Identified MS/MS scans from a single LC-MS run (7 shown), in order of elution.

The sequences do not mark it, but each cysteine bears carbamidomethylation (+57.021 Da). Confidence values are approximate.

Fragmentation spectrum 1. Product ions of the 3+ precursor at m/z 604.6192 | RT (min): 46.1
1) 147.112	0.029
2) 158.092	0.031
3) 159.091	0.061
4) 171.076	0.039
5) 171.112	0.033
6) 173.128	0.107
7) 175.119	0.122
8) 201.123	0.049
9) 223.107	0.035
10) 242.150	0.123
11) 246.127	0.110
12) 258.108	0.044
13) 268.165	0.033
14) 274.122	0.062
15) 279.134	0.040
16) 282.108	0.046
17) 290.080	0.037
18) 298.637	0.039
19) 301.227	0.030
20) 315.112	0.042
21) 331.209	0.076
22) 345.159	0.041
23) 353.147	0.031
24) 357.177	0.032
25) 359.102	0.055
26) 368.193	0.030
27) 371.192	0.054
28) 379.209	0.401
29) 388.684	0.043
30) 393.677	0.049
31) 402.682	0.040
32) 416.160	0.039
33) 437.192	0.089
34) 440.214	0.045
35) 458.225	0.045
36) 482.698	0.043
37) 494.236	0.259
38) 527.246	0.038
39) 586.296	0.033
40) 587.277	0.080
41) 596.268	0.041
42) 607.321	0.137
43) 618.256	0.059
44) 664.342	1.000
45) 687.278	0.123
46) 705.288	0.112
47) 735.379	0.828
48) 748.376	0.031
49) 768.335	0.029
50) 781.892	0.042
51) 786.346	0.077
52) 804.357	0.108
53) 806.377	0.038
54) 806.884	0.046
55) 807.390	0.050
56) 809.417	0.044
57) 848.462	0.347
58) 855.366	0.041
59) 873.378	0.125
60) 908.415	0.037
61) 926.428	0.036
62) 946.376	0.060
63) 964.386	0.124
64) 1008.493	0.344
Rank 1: LQESCSVCLAGLDGFR
Estimated confidence: very strong
Share of listed intensity explained: 73%; Cleavages seen: 13 of 15; Protein's organism: Homo sapiens; Precursor neutral mass: 1810.836 Da
Peak annotations:
1) 147.112	0.029 (unassigned)
2) 158.092	0.031 (y1-NH3)
3) 159.091	0.061 (unassigned)
4) 171.076	0.039 (unassigned)
5) 171.112	0.033 (GL internal)
6) 173.128	0.107 (unassigned)
7) 175.119	0.122 (y1)
8) 201.123	0.049 (unassigned)
9) 223.107	0.035 (unassigned)
10) 242.150	0.123 (b2)
11) 246.127	0.110 (CL-CO internal)
12) 258.108	0.044 (QE internal)
13) 268.165	0.033 (unassigned)
14) 274.122	0.062 (CL internal)
15) 279.134	0.040 (unassigned)
16) 282.108	0.046 (unassigned)
17) 290.080	0.037 (unassigned)
18) 298.637	0.039 (unassigned)
19) 301.227	0.030 (unassigned)
20) 315.112	0.042 (unassigned)
21) 331.209	0.076 (unassigned)
22) 345.159	0.041 (CLA internal)
23) 353.147	0.031 (unassigned)
24) 357.177	0.032 (AGLD internal)
25) 359.102	0.055 (unassigned)
26) 368.193	0.030 (y7++)
27) 371.192	0.054 (b3)
28) 379.209	0.401 (y3)
29) 388.684	0.043 (unassigned)
30) 393.677	0.049 (unassigned)
31) 402.682	0.040 (unassigned)
32) 416.160	0.039 (unassigned)
33) 437.192	0.089 (unassigned)
34) 440.214	0.045 (b4-H2O)
35) 458.225	0.045 (b4)
36) 482.698	0.043 (unassigned)
37) 494.236	0.259 (y4)
38) 527.246	0.038 (unassigned)
39) 586.296	0.033 (unassigned)
40) 587.277	0.080 (unassigned)
41) 596.268	0.041 (unassigned)
42) 607.321	0.137 (y5)
43) 618.256	0.059 (b5)
44) 664.342	1.000 (y6)
45) 687.278	0.123 (b6-H2O)
46) 705.288	0.112 (b6)
47) 735.379	0.828 (y7)
48) 748.376	0.031 (unassigned)
49) 768.335	0.029 (unassigned)
50) 781.892	0.042 (unassigned)
51) 786.346	0.077 (b7-H2O)
52) 804.357	0.108 (b7)
53) 806.377	0.038 (unassigned)
54) 806.884	0.046 (unassigned)
55) 807.390	0.050 (unassigned)
56) 809.417	0.044 (unassigned)
57) 848.462	0.347 (y8)
58) 855.366	0.041 (unassigned)
59) 873.378	0.125 (unassigned)
60) 908.415	0.037 (unassigned)
61) 926.428	0.036 (unassigned)
62) 946.376	0.060 (b8-H2O)
63) 964.386	0.124 (b8)
64) 1008.493	0.344 (y9)

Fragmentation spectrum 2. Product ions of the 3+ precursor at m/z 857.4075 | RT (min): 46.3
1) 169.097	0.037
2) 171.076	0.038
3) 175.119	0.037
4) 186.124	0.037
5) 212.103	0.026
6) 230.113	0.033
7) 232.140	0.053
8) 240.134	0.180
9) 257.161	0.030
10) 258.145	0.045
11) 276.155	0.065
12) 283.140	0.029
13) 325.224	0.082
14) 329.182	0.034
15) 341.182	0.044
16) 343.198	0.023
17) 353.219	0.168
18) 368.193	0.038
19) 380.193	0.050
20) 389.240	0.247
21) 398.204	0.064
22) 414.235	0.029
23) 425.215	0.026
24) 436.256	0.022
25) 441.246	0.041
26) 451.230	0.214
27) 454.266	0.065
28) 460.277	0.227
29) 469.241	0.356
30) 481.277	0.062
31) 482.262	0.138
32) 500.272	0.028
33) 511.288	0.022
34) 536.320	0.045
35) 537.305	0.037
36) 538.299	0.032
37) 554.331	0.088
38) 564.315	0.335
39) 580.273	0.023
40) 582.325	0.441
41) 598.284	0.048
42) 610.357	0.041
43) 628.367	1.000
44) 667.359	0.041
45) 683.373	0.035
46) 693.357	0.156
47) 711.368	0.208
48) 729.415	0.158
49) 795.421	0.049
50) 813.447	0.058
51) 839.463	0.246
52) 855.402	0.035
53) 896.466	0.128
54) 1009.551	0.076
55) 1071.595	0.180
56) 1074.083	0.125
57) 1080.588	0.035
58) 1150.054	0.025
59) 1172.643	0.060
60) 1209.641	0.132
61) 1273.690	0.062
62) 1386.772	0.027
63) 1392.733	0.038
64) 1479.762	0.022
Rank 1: GSQFAYGDHQSPNTAITQMTFLR
Estimated confidence: strong
Share of listed intensity explained: 7%; Cleavages seen: 9 of 22; Protein's organism: Homo sapiens; Precursor neutral mass: 2569.201 Da
Peak annotations:
1) 169.097	0.037 (unassigned)
2) 171.076	0.038 (unassigned)
3) 175.119	0.037 (y1)
4) 186.124	0.037 (unassigned)
5) 212.103	0.026 (unassigned)
6) 230.113	0.033 (unassigned)
7) 232.140	0.053 (unassigned)
8) 240.134	0.180 (unassigned)
9) 257.161	0.030 (unassigned)
10) 258.145	0.045 (unassigned)
11) 276.155	0.065 (unassigned)
12) 283.140	0.029 (unassigned)
13) 325.224	0.082 (unassigned)
14) 329.182	0.034 (unassigned)
15) 341.182	0.044 (unassigned)
16) 343.198	0.023 (unassigned)
17) 353.219	0.168 (unassigned)
18) 368.193	0.038 (unassigned)
19) 380.193	0.050 (unassigned)
20) 389.240	0.247 (unassigned)
21) 398.204	0.064 (unassigned)
22) 414.235	0.029 (unassigned)
23) 425.215	0.026 (unassigned)
24) 436.256	0.022 (unassigned)
25) 441.246	0.041 (unassigned)
26) 451.230	0.214 (unassigned)
27) 454.266	0.065 (unassigned)
28) 460.277	0.227 (unassigned)
29) 469.241	0.356 (unassigned)
30) 481.277	0.062 (unassigned)
31) 482.262	0.138 (unassigned)
32) 500.272	0.028 (unassigned)
33) 511.288	0.022 (unassigned)
34) 536.320	0.045 (y4)
35) 537.305	0.037 (unassigned)
36) 538.299	0.032 (unassigned)
37) 554.331	0.088 (unassigned)
38) 564.315	0.335 (unassigned)
39) 580.273	0.023 (unassigned)
40) 582.325	0.441 (unassigned)
41) 598.284	0.048 (unassigned)
42) 610.357	0.041 (unassigned)
43) 628.367	1.000 (unassigned)
44) 667.359	0.041 (y5)
45) 683.373	0.035 (unassigned)
46) 693.357	0.156 (unassigned)
47) 711.368	0.208 (unassigned)
48) 729.415	0.158 (unassigned)
49) 795.421	0.049 (y6)
50) 813.447	0.058 (unassigned)
51) 839.463	0.246 (unassigned)
52) 855.402	0.035 (unassigned)
53) 896.466	0.128 (y7)
54) 1009.551	0.076 (y8)
55) 1071.595	0.180 (unassigned)
56) 1074.083	0.125 (unassigned)
57) 1080.588	0.035 (y9)
58) 1150.054	0.025 (unassigned)
59) 1172.643	0.060 (unassigned)
60) 1209.641	0.132 (unassigned)
61) 1273.690	0.062 (unassigned)
62) 1386.772	0.027 (unassigned)
63) 1392.733	0.038 (y12)
64) 1479.762	0.022 (y13)

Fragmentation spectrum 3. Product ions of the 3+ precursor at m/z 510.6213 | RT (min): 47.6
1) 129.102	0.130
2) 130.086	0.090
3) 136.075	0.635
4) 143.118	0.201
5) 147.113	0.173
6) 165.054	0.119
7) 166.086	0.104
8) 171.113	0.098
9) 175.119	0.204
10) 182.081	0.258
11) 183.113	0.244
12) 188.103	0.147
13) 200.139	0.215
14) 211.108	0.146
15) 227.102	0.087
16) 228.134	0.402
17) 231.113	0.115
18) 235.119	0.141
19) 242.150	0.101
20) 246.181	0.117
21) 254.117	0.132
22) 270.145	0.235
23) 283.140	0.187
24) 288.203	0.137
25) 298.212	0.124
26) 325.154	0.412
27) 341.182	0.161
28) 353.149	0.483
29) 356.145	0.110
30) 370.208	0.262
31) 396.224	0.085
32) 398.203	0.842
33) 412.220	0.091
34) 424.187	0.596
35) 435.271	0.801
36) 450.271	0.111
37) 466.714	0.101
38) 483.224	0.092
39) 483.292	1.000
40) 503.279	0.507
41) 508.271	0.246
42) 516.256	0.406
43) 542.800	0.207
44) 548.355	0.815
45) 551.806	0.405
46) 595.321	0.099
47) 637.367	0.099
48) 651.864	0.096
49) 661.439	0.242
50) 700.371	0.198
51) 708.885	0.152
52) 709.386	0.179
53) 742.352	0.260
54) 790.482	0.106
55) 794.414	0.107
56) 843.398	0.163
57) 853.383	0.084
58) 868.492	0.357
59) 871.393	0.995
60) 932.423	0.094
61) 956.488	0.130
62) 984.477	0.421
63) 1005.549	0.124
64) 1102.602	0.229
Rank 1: LNLSPHGTFLGFVK
Estimated confidence: very strong
Share of listed intensity explained: 26%; Cleavages seen: 9 of 13; Precursor neutral mass: 1528.842 Da
Peak annotations:
1) 129.102	0.130 (y1-H2O)
2) 130.086	0.090 (y1-NH3)
3) 136.075	0.635 (unassigned)
4) 143.118	0.201 (unassigned)
5) 147.113	0.173 (y1)
6) 165.054	0.119 (unassigned)
7) 166.086	0.104 (unassigned)
8) 171.113	0.098 (unassigned)
9) 175.119	0.204 (unassigned)
10) 182.081	0.258 (unassigned)
11) 183.113	0.244 (unassigned)
12) 188.103	0.147 (unassigned)
13) 200.139	0.215 (a2)
14) 211.108	0.146 (b2-NH3)
15) 227.102	0.087 (unassigned)
16) 228.134	0.402 (b2)
17) 231.113	0.115 (unassigned)
18) 235.119	0.141 (unassigned)
19) 242.150	0.101 (unassigned)
20) 246.181	0.117 (y2)
21) 254.117	0.132 (unassigned)
22) 270.145	0.235 (unassigned)
23) 283.140	0.187 (unassigned)
24) 288.203	0.137 (unassigned)
25) 298.212	0.124 (unassigned)
26) 325.154	0.412 (unassigned)
27) 341.182	0.161 (unassigned)
28) 353.149	0.483 (unassigned)
29) 356.145	0.110 (unassigned)
30) 370.208	0.262 (unassigned)
31) 396.224	0.085 (unassigned)
32) 398.203	0.842 (unassigned)
33) 412.220	0.091 (NLSP internal)
34) 424.187	0.596 (unassigned)
35) 435.271	0.801 (unassigned)
36) 450.271	0.111 (y4)
37) 466.714	0.101 (unassigned)
38) 483.224	0.092 (unassigned)
39) 483.292	1.000 (unassigned)
40) 503.279	0.507 (y9++)
41) 508.271	0.246 (b5-NH3)
42) 516.256	0.406 (unassigned)
43) 542.800	0.207 (y10-H2O++)
44) 548.355	0.815 (unassigned)
45) 551.806	0.405 (y10++)
46) 595.321	0.099 (y11++)
47) 637.367	0.099 (unassigned)
48) 651.864	0.096 (y12++)
49) 661.439	0.242 (unassigned)
50) 700.371	0.198 (y13-NH3++)
51) 708.885	0.152 (y13++)
52) 709.386	0.179 (y13++ iso1)
53) 742.352	0.260 (unassigned)
54) 790.482	0.106 (unassigned)
55) 794.414	0.107 (unassigned)
56) 843.398	0.163 (unassigned)
57) 853.383	0.084 (unassigned)
58) 868.492	0.357 (y8)
59) 871.393	0.995 (unassigned)
60) 932.423	0.094 (unassigned)
61) 956.488	0.130 (unassigned)
62) 984.477	0.421 (unassigned)
63) 1005.549	0.124 (y9)
64) 1102.602	0.229 (y10)

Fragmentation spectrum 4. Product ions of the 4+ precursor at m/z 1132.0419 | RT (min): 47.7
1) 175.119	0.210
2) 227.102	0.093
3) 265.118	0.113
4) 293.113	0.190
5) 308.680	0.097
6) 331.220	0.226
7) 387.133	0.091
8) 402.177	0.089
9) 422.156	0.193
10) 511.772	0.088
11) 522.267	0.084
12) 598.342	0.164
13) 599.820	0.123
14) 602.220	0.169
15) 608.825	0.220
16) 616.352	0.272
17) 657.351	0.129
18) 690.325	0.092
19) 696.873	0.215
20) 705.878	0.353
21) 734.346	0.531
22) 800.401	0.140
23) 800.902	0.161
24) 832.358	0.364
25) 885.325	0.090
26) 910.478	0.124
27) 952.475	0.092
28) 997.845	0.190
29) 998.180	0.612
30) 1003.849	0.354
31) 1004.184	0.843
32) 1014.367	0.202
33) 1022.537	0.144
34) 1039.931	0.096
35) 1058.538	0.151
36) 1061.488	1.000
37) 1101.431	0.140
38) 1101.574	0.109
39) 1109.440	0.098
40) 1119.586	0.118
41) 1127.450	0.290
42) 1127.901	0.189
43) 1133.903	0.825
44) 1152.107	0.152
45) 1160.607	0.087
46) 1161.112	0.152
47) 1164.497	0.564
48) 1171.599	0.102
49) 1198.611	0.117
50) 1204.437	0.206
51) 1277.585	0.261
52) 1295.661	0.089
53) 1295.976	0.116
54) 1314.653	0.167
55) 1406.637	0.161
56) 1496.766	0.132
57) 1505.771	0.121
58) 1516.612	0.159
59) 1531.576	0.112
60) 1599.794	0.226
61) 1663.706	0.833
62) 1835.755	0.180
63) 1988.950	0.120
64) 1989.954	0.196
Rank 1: YEEYGGGEELPEYPPQGFYPAPERPYVPPPPPPPDGLDRR
Estimated confidence: strong
Share of listed intensity explained: 39%; Cleavages seen: 15 of 39; Protein's organism: Homo sapiens; Precursor neutral mass: 4524.138 Da
Peak annotations:
1) 175.119	0.210 (y1)
2) 227.102	0.093 (unassigned)
3) 265.118	0.113 (a2)
4) 293.113	0.190 (b2)
5) 308.680	0.097 (y5++)
6) 331.220	0.226 (y2)
7) 387.133	0.091 (unassigned)
8) 402.177	0.089 (unassigned)
9) 422.156	0.193 (b3)
10) 511.772	0.088 (y9++)
11) 522.267	0.084 (unassigned)
12) 598.342	0.164 (y5-H2O)
13) 599.820	0.123 (y11-H2O++)
14) 602.220	0.169 (unassigned)
15) 608.825	0.220 (y11++)
16) 616.352	0.272 (y5)
17) 657.351	0.129 (y12++)
18) 690.325	0.092 (PPQGFY internal)
19) 696.873	0.215 (y13-H2O++)
20) 705.878	0.353 (y13++)
21) 734.346	0.531 (unassigned)
22) 800.401	0.140 (unassigned)
23) 800.902	0.161 (unassigned)
24) 832.358	0.364 (unassigned)
25) 885.325	0.090 (b8)
26) 910.478	0.124 (unassigned)
27) 952.475	0.092 (unassigned)
28) 997.845	0.190 (unassigned)
29) 998.180	0.612 (unassigned)
30) 1003.849	0.354 (y27+++)
31) 1004.184	0.843 (y27+++ iso1)
32) 1014.367	0.202 (b9)
33) 1022.537	0.144 (y9)
34) 1039.931	0.096 (unassigned)
35) 1058.538	0.151 (unassigned)
36) 1061.488	1.000 (unassigned)
37) 1101.431	0.140 (unassigned)
38) 1101.574	0.109 (y10-H2O)
39) 1109.440	0.098 (b10-H2O)
40) 1119.586	0.118 (y10)
41) 1127.450	0.290 (b10)
42) 1127.901	0.189 (unassigned)
43) 1133.903	0.825 (unassigned)
44) 1152.107	0.152 (y21-NH3++)
45) 1160.607	0.087 (y21++)
46) 1161.112	0.152 (y21++ iso1)
47) 1164.497	0.564 (unassigned)
48) 1171.599	0.102 (unassigned)
49) 1198.611	0.117 (unassigned)
50) 1204.437	0.206 (unassigned)
51) 1277.585	0.261 (unassigned)
52) 1295.661	0.089 (unassigned)
53) 1295.976	0.116 (unassigned)
54) 1314.653	0.167 (unassigned)
55) 1406.637	0.161 (unassigned)
56) 1496.766	0.132 (y27-NH3++)
57) 1505.771	0.121 (unassigned)
58) 1516.612	0.159 (b13)
59) 1531.576	0.112 (unassigned)
60) 1599.794	0.226 (unassigned)
61) 1663.706	0.833 (unassigned)
62) 1835.755	0.180 (unassigned)
63) 1988.950	0.120 (unassigned)
64) 1989.954	0.196 (unassigned)

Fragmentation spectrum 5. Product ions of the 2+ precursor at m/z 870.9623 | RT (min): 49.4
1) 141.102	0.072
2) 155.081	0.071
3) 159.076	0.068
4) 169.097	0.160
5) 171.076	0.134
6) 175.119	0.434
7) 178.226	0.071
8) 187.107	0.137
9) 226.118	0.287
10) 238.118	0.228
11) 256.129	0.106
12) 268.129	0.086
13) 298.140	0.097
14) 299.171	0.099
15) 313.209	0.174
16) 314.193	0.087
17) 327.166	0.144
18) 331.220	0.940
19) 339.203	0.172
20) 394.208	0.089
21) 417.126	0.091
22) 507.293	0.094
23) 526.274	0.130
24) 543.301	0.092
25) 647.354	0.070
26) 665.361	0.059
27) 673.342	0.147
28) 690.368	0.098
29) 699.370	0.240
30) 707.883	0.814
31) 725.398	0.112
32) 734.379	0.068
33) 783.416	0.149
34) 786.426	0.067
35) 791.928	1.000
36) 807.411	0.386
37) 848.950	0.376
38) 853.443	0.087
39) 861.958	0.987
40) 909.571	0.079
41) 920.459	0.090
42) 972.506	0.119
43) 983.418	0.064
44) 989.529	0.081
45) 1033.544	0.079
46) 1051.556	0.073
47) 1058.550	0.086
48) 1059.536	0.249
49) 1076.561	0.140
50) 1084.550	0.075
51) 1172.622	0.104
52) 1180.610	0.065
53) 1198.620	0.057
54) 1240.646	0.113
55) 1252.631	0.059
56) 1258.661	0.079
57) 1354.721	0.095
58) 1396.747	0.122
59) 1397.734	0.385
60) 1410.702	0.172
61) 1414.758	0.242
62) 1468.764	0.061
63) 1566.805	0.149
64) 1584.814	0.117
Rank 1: GTPAPQISWIFPDRR
Estimated confidence: very strong
Share of listed intensity explained: 81%; Cleavages seen: 9 of 14; Protein's organism: Homo sapiens; Precursor neutral mass: 1739.910 Da
Peak annotations:
1) 141.102	0.072 (PA-CO internal)
2) 155.081	0.071 (unassigned)
3) 159.076	0.068 (b2)
4) 169.097	0.160 (PA internal)
5) 171.076	0.134 (unassigned)
6) 175.119	0.434 (y1)
7) 178.226	0.071 (unassigned)
8) 187.107	0.137 (unassigned)
9) 226.118	0.287 (PQ internal)
10) 238.118	0.228 (b3-H2O)
11) 256.129	0.106 (b3)
12) 268.129	0.086 (unassigned)
13) 298.140	0.097 (unassigned)
14) 299.171	0.099 (a4)
15) 313.209	0.174 (y2-H2O)
16) 314.193	0.087 (y2-NH3)
17) 327.166	0.144 (b4)
18) 331.220	0.940 (y2)
19) 339.203	0.172 (PQI internal)
20) 394.208	0.089 (PAPQ internal)
21) 417.126	0.091 (unassigned)
22) 507.293	0.094 (PAPQI internal)
23) 526.274	0.130 (y4-NH3)
24) 543.301	0.092 (y4)
25) 647.354	0.070 (b7-H2O)
26) 665.361	0.059 (b7)
27) 673.342	0.147 (y5-NH3)
28) 690.368	0.098 (y5)
29) 699.370	0.240 (y11-NH3++)
30) 707.883	0.814 (y11++)
31) 725.398	0.112 (PQISWI internal)
32) 734.379	0.068 (b8-H2O)
33) 783.416	0.149 (y13-NH3++)
34) 786.426	0.067 (y6-NH3)
35) 791.928	1.000 (y13++)
36) 807.411	0.386 (unassigned)
37) 848.950	0.376 (unassigned)
38) 853.443	0.087 (unassigned)
39) 861.958	0.987 (p-H2O++)
40) 909.571	0.079 (unassigned)
41) 920.459	0.090 (b9-H2O)
42) 972.506	0.119 (y7-NH3)
43) 983.418	0.064 (unassigned)
44) 989.529	0.081 (y7)
45) 1033.544	0.079 (b10-H2O)
46) 1051.556	0.073 (b10)
47) 1058.550	0.086 (y8-H2O)
48) 1059.536	0.249 (y8-NH3)
49) 1076.561	0.140 (y8)
50) 1084.550	0.075 (unassigned)
51) 1172.622	0.104 (y9-NH3)
52) 1180.610	0.065 (b11-H2O)
53) 1198.620	0.057 (b11)
54) 1240.646	0.113 (unassigned)
55) 1252.631	0.059 (unassigned)
56) 1258.661	0.079 (unassigned)
57) 1354.721	0.095 (unassigned)
58) 1396.747	0.122 (y11-H2O)
59) 1397.734	0.385 (y11-NH3)
60) 1410.702	0.172 (b13)
61) 1414.758	0.242 (y11)
62) 1468.764	0.061 (y12-NH3)
63) 1566.805	0.149 (b14)
64) 1584.814	0.117 (unassigned)

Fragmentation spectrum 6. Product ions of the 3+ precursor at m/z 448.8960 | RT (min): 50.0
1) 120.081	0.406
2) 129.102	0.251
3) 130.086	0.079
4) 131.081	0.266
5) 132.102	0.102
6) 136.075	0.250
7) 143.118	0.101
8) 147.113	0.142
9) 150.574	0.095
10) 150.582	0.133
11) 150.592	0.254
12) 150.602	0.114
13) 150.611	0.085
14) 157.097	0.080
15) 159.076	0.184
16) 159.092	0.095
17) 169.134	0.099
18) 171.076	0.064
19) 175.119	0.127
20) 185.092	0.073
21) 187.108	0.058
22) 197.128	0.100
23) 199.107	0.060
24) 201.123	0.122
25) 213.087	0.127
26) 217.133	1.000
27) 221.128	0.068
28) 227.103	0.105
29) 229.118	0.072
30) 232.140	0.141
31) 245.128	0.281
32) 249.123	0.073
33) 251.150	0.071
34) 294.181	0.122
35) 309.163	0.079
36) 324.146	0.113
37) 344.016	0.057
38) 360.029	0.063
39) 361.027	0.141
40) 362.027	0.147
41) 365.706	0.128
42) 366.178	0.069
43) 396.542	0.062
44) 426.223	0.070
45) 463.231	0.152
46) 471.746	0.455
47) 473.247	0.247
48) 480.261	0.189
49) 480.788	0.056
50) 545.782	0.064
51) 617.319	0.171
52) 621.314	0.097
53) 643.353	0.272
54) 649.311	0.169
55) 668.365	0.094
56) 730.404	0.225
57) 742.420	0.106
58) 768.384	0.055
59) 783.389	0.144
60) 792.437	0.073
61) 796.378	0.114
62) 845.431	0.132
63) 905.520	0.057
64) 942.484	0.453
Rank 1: GTPFPDIHWFK
Estimated confidence: very strong
Share of listed intensity explained: 40%; Cleavages seen: 8 of 10; Protein's organism: Homo sapiens; Precursor neutral mass: 1343.666 Da
Peak annotations:
1) 120.081	0.406 (imm(F))
2) 129.102	0.251 (y1-H2O)
3) 130.086	0.079 (y1-NH3)
4) 131.081	0.266 (a2)
5) 132.102	0.102 (unassigned)
6) 136.075	0.250 (unassigned)
7) 143.118	0.101 (unassigned)
8) 147.113	0.142 (y1)
9) 150.574	0.095 (unassigned)
10) 150.582	0.133 (unassigned)
11) 150.592	0.254 (unassigned)
12) 150.602	0.114 (unassigned)
13) 150.611	0.085 (unassigned)
14) 157.097	0.080 (unassigned)
15) 159.076	0.184 (b2)
16) 159.092	0.095 (imm(W))
17) 169.134	0.099 (unassigned)
18) 171.076	0.064 (unassigned)
19) 175.119	0.127 (unassigned)
20) 185.092	0.073 (unassigned)
21) 187.108	0.058 (unassigned)
22) 197.128	0.100 (unassigned)
23) 199.107	0.060 (unassigned)
24) 201.123	0.122 (unassigned)
25) 213.087	0.127 (unassigned)
26) 217.133	1.000 (unassigned)
27) 221.128	0.068 (unassigned)
28) 227.103	0.105 (unassigned)
29) 229.118	0.072 (unassigned)
30) 232.140	0.141 (unassigned)
31) 245.128	0.281 (unassigned)
32) 249.123	0.073 (unassigned)
33) 251.150	0.071 (unassigned)
34) 294.181	0.122 (y2)
35) 309.163	0.079 (y4++)
36) 324.146	0.113 (unassigned)
37) 344.016	0.057 (unassigned)
38) 360.029	0.063 (unassigned)
39) 361.027	0.141 (unassigned)
40) 362.027	0.147 (unassigned)
41) 365.706	0.128 (y5++)
42) 366.178	0.069 (DIH internal)
43) 396.542	0.062 (unassigned)
44) 426.223	0.070 (unassigned)
45) 463.231	0.152 (y3-NH3)
46) 471.746	0.455 (y7++)
47) 473.247	0.247 (unassigned)
48) 480.261	0.189 (y3)
49) 480.788	0.056 (unassigned)
50) 545.782	0.064 (unassigned)
51) 617.319	0.171 (y4)
52) 621.314	0.097 (unassigned)
53) 643.353	0.272 (unassigned)
54) 649.311	0.169 (PDIHW internal)
55) 668.365	0.094 (unassigned)
56) 730.404	0.225 (y5)
57) 742.420	0.106 (unassigned)
58) 768.384	0.055 (unassigned)
59) 783.389	0.144 (unassigned)
60) 792.437	0.073 (unassigned)
61) 796.378	0.114 (PDIHWF internal)
62) 845.431	0.132 (y6)
63) 905.520	0.057 (unassigned)
64) 942.484	0.453 (y7)

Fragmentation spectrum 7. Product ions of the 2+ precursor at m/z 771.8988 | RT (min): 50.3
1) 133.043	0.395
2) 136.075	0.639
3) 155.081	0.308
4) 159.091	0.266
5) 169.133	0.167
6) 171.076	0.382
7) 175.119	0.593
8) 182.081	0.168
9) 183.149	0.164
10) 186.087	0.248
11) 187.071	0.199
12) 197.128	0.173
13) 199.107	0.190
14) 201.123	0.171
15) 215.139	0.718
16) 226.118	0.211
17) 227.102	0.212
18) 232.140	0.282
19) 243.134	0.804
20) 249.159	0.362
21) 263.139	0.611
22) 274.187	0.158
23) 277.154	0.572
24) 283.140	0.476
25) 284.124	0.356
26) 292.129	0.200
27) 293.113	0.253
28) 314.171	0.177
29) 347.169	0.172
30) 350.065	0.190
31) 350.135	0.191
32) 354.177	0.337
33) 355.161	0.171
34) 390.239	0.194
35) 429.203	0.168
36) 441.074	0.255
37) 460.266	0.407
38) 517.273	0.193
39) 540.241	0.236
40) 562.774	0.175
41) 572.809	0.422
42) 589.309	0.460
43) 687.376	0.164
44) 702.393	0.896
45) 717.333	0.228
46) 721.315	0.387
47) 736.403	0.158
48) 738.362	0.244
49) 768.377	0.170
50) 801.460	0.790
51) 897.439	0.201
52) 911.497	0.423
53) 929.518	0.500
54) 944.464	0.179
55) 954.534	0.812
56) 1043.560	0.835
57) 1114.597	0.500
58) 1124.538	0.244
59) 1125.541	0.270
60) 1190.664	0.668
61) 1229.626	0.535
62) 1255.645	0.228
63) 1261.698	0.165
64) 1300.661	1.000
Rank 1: LEADANQVLEWVR
Estimated confidence: very strong
Share of listed intensity explained: 40%; Cleavages seen: 11 of 12; Protein's organism: Homo sapiens; Precursor neutral mass: 1541.783 Da
Peak annotations:
1) 133.043	0.395 (unassigned)
2) 136.075	0.639 (unassigned)
3) 155.081	0.308 (unassigned)
4) 159.091	0.266 (imm(W))
5) 169.133	0.167 (unassigned)
6) 171.076	0.382 (unassigned)
7) 175.119	0.593 (y1)
8) 182.081	0.168 (unassigned)
9) 183.149	0.164 (unassigned)
10) 186.087	0.248 (AN internal)
11) 187.071	0.199 (AD internal)
12) 197.128	0.173 (unassigned)
13) 199.107	0.190 (unassigned)
14) 201.123	0.171 (unassigned)
15) 215.139	0.718 (a2)
16) 226.118	0.211 (unassigned)
17) 227.102	0.212 (unassigned)
18) 232.140	0.282 (unassigned)
19) 243.134	0.804 (b2)
20) 249.159	0.362 (unassigned)
21) 263.139	0.611 (unassigned)
22) 274.187	0.158 (y2)
23) 277.154	0.572 (unassigned)
24) 283.140	0.476 (unassigned)
25) 284.124	0.356 (unassigned)
26) 292.129	0.200 (unassigned)
27) 293.113	0.253 (unassigned)
28) 314.171	0.177 (b3)
29) 347.169	0.172 (unassigned)
30) 350.065	0.190 (unassigned)
31) 350.135	0.191 (unassigned)
32) 354.177	0.337 (unassigned)
33) 355.161	0.171 (unassigned)
34) 390.239	0.194 (unassigned)
35) 429.203	0.168 (unassigned)
36) 441.074	0.255 (unassigned)
37) 460.266	0.407 (y3)
38) 517.273	0.193 (unassigned)
39) 540.241	0.236 (unassigned)
40) 562.774	0.175 (unassigned)
41) 572.809	0.422 (unassigned)
42) 589.309	0.460 (y4)
43) 687.376	0.164 (unassigned)
44) 702.393	0.896 (y5)
45) 717.333	0.228 (unassigned)
46) 721.315	0.387 (unassigned)
47) 736.403	0.158 (unassigned)
48) 738.362	0.244 (unassigned)
49) 768.377	0.170 (unassigned)
50) 801.460	0.790 (y6)
51) 897.439	0.201 (unassigned)
52) 911.497	0.423 (unassigned)
53) 929.518	0.500 (y7)
54) 944.464	0.179 (unassigned)
55) 954.534	0.812 (unassigned)
56) 1043.560	0.835 (y8)
57) 1114.597	0.500 (y9)
58) 1124.538	0.244 (unassigned)
59) 1125.541	0.270 (unassigned)
60) 1190.664	0.668 (unassigned)
61) 1229.626	0.535 (y10)
62) 1255.645	0.228 (unassigned)
63) 1261.698	0.165 (unassigned)
64) 1300.661	1.000 (y11)

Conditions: The sample analysed here came from Homo sapiens. The study characterizes the extracellular matrix of primary liver cancers (hepatocellular carcinoma and cholangiocarcinoma) by decellularizing tumor and adjacent liver tissue and profiling the matrix proteome, alongside mechanical testing. Tumor and adjacent non-tumor matrix scaffolds from patients were analyzed by label-free proteomics, some with repeat injections. Decellularized ECM scaffolds homogenized, reduced (DTT), alkylated (CAA), deglycosylated (PNGase F), trypsin digested in SDC, C18 stage-tip desalted; nanoLC-MS/MS on ReproSil C18, 90 min gradient, Orbitrap Fusion Lumos, positive mode, DDA with HCD. Digestion protease: trypsin. Mass spectrometer Orbitrap Fusion Lumos, fragmentation HCD.